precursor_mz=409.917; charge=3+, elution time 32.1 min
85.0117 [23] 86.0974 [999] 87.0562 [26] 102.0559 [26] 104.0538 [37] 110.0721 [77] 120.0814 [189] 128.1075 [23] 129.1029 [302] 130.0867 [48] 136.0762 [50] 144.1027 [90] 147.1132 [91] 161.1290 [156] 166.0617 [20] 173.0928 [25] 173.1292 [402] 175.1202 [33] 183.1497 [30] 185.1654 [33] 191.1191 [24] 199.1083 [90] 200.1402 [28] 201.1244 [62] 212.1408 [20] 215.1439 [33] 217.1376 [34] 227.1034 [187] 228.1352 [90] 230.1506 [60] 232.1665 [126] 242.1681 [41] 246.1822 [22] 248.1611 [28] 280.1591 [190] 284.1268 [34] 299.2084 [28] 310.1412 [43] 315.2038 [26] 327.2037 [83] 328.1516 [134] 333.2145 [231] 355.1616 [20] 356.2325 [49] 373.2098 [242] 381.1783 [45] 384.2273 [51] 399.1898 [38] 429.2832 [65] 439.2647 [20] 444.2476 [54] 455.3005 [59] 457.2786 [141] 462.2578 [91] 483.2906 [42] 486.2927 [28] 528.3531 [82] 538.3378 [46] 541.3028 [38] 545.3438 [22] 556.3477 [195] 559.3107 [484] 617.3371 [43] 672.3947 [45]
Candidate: unassigned
Observed mass: 1226.729 Da

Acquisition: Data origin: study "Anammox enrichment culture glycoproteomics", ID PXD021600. Species in the dataset: Candidatus Kuenenia stuttgartensis and Candidatus Brocadia sapporoensis. Digestion: trypsin. Instrument and fragmentation method: Q Exactive, HCD.